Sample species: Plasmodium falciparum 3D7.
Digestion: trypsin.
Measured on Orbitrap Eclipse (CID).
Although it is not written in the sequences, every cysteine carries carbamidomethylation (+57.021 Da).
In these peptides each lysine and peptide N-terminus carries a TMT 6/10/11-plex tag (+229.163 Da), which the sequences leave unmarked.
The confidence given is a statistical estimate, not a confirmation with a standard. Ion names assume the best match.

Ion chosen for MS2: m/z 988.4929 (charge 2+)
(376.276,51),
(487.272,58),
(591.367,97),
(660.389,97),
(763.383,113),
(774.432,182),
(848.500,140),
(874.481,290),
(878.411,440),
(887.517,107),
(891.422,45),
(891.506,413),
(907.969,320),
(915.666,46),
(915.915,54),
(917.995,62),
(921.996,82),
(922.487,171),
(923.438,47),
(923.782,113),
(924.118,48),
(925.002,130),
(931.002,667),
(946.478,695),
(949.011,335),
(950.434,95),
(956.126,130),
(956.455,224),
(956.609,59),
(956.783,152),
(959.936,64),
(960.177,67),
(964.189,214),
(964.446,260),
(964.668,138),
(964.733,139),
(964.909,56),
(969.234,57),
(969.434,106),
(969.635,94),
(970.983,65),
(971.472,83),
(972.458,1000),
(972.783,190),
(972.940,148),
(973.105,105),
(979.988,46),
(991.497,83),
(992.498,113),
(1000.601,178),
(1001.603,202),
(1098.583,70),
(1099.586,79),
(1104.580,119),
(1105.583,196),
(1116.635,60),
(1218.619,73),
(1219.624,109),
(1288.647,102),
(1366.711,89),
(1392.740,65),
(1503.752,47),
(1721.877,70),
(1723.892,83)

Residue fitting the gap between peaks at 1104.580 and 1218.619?
The gap is 114.039, which matches asparagine (N), residue mass 114.043.

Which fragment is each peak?
376.28 → y1 +K
591.37 → y3 +NT
1098.58 → y7
487.27 → b2 +EQ
763.38 → b4 +FE
878.41 → b5 +D
991.50 → b6 +I
1104.58 → b7 +I
1218.62 → b8 +N
660.39 → y4-98
774.43 → y5-98
887.52 → y6-98
1000.60 → y7-98
979.99 → precursor-17^2+
1001.60 → y7-98 iso1
1099.59 → y7 iso1
1219.62 → b8 iso1

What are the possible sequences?
EQFEDIINS(ph)NTK
Conf.: fairly confident

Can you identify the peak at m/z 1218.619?
The m/z 1218.619 peak is b8, meaning the first 8 residues (EQFEDIIN), charge 1+.

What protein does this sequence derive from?
Uncharacterized protein (PF3D7_1021700, Q8IJI6), residues 2093 to 2104.

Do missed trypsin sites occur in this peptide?
Zero missed sites.